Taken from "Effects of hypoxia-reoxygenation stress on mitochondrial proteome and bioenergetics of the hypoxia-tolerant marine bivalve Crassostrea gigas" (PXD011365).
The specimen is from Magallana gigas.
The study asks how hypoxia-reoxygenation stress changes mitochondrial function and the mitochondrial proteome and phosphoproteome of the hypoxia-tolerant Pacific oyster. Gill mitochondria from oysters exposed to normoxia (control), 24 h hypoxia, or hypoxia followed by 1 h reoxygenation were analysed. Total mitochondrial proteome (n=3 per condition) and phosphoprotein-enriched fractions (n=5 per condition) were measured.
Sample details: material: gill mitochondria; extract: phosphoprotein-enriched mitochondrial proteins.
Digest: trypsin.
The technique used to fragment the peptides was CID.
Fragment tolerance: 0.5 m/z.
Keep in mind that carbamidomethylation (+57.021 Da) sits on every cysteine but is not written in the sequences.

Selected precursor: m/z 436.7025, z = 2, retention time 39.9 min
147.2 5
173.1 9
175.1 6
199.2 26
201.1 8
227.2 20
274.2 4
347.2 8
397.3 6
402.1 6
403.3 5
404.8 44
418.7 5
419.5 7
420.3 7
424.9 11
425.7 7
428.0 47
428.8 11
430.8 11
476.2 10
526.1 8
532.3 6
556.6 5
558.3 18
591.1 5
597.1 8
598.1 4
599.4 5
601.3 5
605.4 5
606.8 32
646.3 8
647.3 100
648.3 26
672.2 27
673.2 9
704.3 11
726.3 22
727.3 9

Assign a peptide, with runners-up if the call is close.
[-17.0265]-QGLDEAEK - confident, 99%

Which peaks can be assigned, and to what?
147.2 = y1, 347.2 = y3, 476.2 = y4, 704.3 = y6, 526.1 = b5, 597.1 = b6, 726.3 = b7, 428.0 = parent-H2O++, 727.3 = b7 iso1

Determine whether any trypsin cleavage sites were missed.
Missed sites: 0.

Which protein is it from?
Alpha-actinin, sarcomeric (CGI_10003110, K1RH58), residues 484 to 491.

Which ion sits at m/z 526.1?
The signal at m/z 526.1 is annotated b5: the first 5 residues (QGLDE), charge 1+.